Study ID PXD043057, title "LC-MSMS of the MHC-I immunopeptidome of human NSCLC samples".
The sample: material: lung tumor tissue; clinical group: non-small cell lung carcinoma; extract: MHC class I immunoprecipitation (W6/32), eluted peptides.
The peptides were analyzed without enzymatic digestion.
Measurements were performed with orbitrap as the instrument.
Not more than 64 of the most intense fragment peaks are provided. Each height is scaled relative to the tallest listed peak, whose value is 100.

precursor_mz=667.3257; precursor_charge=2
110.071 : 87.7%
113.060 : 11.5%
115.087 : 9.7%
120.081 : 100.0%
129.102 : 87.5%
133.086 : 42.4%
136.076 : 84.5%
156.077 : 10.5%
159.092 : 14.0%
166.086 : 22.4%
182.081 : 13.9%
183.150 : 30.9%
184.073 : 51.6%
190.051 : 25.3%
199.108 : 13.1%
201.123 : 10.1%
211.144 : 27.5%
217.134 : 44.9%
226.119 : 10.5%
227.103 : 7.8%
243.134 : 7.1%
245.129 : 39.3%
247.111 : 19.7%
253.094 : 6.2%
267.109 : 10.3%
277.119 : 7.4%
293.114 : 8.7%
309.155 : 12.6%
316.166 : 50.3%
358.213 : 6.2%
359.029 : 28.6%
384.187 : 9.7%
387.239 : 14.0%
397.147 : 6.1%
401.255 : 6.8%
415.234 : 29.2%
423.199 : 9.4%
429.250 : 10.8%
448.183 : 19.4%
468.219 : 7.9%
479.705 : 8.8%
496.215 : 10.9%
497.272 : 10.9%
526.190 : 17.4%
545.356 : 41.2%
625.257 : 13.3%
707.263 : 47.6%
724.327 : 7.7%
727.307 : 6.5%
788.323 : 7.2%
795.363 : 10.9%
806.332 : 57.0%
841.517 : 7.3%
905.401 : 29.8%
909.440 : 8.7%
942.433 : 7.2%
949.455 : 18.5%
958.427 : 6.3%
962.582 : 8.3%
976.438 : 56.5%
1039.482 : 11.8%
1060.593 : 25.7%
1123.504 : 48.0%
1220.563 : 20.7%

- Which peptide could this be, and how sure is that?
  * IPFAVVGSDHEY [very high, 99%]

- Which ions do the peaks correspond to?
  imm(F) = 120.081 | imm(H) = 110.071 | imm(Y) = 136.076 | y7 = 806.332 | y9 = 976.438 | internal-PFA = 316.166 | y10 = 1123.504 | y6 = 707.263 | internal-PF-CO = 217.134 | internal-PF = 245.129 | a2 = 183.150 | y8 = 905.401 | internal-PFAV = 415.234 | b2 = 211.144 | y11 = 1220.563 | y3 = 448.183 | y1 = 182.081 | b4 = 429.250 | internal-HE = 267.109 | y2-H2O = 293.114 | y7-H2O = 788.323 | a4 = 401.255 | y9-H2O = 958.427 | internal-DH = 253.094 | b3 = 358.213 | internal-GSDH = 397.147